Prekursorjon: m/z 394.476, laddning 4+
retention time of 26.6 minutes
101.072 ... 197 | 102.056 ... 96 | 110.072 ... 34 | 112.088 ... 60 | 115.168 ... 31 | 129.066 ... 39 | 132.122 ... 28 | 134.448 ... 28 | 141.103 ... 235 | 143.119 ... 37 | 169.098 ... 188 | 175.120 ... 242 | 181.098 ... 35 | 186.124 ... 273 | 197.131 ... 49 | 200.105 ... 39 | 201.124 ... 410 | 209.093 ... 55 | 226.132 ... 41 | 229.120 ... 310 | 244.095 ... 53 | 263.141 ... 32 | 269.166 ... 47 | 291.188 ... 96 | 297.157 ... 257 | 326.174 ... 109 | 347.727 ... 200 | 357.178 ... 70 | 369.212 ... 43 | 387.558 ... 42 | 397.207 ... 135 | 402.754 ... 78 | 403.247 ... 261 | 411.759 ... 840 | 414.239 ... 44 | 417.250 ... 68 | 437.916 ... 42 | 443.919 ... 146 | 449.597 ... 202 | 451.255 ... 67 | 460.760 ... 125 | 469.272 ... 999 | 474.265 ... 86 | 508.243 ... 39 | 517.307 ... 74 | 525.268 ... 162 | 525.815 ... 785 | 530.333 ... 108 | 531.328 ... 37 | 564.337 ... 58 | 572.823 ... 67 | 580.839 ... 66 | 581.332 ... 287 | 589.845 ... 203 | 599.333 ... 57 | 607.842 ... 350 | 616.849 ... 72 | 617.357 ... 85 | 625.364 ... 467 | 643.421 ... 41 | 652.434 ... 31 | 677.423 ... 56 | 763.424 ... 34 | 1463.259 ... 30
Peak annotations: 175.120: y1 +R, 291.188: y4^2 +LHR, 347.727: y5^2 +L, 411.759: y6^2 +Q, 469.272: y7^2 +D, 525.815: y8^2 +L, 589.845: y9^2 +Q, 625.364: y10^2 +A, 417.250: y10^3, 449.597: y11^3 +P, 229.120: b2 +VE, 326.174: b3 +P, 397.207: b4 +A, 525.268: b5 +Q, 451.255: y3-NH3, 226.132: y3-NH3^2, 564.337: y4-NH3, 677.423: y5-NH3, 403.247: y6-NH3^2, 460.760: y7-NH3^2, 517.307: y8-NH3^2, 580.839: y9-H2O^2, 581.332: y9-NH3^2, 616.849: y10-NH3^2, 508.243: b5-NH3, 201.124: a2, 369.212: a4, 141.103: PA-CO internal, 169.098: PA internal, 200.105: AQ internal, 244.095: DQ internal, 297.157: PAQ internal, 357.178: QLD internal, 101.072: Q immonium, 102.056: E immonium, 110.072: H immonium, 112.088: R-NH3 immonium
Sequences that fit:
- VEPAQLDQLLHRR - 99%
Cleavages seen: 9 of 12
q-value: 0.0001
From protein: Pyruvate, phosphate dikinase (SAMN02745219_00017, A0A1M6A5N3)
Location: 368-380
Observed mass: 1573.875 Da
Order not fixed by the main ion series: V1-E2, L10-R12

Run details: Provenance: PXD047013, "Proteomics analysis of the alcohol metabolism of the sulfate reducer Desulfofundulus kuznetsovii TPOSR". The sample derives from Desulfofundulus sp. TPOSR. The peptides result from digestion with trypsin. The fragmentation method was HCD, and the measurements were made on Orbitrap Exploris 480.